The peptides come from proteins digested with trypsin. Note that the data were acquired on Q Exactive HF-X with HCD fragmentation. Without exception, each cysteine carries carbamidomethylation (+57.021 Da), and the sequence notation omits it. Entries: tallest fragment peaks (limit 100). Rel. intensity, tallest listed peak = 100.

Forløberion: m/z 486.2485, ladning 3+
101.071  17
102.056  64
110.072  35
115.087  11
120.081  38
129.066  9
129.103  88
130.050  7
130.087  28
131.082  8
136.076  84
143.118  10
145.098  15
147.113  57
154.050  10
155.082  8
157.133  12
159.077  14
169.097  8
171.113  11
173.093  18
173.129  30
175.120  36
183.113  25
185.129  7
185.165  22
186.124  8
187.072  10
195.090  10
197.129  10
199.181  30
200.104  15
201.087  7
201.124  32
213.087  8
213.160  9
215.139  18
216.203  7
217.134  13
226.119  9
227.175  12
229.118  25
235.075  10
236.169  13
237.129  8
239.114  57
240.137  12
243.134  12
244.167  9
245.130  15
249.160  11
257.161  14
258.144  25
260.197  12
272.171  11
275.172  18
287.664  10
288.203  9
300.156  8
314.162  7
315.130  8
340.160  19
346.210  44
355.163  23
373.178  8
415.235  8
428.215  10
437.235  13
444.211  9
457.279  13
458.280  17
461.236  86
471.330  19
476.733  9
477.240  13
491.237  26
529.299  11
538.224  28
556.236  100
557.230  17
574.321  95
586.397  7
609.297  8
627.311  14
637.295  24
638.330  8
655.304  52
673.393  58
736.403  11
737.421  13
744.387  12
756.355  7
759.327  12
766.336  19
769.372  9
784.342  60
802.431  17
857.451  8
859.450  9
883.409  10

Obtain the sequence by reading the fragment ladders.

A precursor at m/z 486.2485 with charge 3+ means a neutral mass of 1455.724 Da.

y-ion series, C-terminus onward, starting at 19.018 (water plus a proton):
y1 147.113: +128.095 = K
y2 275.172: +128.059 = Q
y3 346.210: +71.038 = A
y4 461.236: +115.026 = D
y5 574.321: +113.085 = L/I
y6 673.393: +99.072 = V
y7 802.431: +129.038 = E
From the end of the y ladder to the whole peptide (MH+): 654.30 = a stretch that the mass alone does not identify

The b series is read from the N-terminus and starts from a proton (1.007):
b2 239.114: +238.107 = maybe H + T; order not shown
b3 340.160: +101.046 = T
b5 556.236: +216.076 = maybe D + T, or E + S; order not shown
b6 655.304: +99.068 = V
b7 784.342: +129.038 = E
b8 883.409: +99.067 = V

Putting the steps together: (238.107 Da)T(216.076 Da)VEVLDAQK. This is not a full sequence. L stands for leucine or isoleucine, which have the same mass.

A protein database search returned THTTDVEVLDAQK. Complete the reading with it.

238.107 = TH (calculated 238.107)
216.076 = TD (calculated 216.075)
Whole peptide: calculated 1455.721 Da, measured 1455.724.

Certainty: high, 99%
Labelled peaks: 101.071 imm(Q); 102.056 imm(E); 110.072 imm(H); 129.103 y1-18; 130.087 y1-17; 147.113 y1; 159.077 int. DA-28; 185.165 int. VL-28; 187.072 int. DA; 200.104 int. AQ; 201.124 int. VE-28; 213.160 int. VL; 229.118 int. VE; 239.114 b2; 257.161 y2-18; 258.144 y2-17; 275.172 y2; 287.664 y5^2+; 300.156 int. LDA; 315.130 int. DAQ; 340.160 b3; 346.210 y3; 428.215 int. LDAQ; 444.211 y4-17; 461.236 y4; 538.224 b5-18; 556.236 b5; 574.321 y5; 627.311 a6; 637.295 b6-18; 655.304 b6; 673.393 y6; 756.355 a7; 766.336 b7-18; 784.342 b7; 802.431 y7; 883.409 b8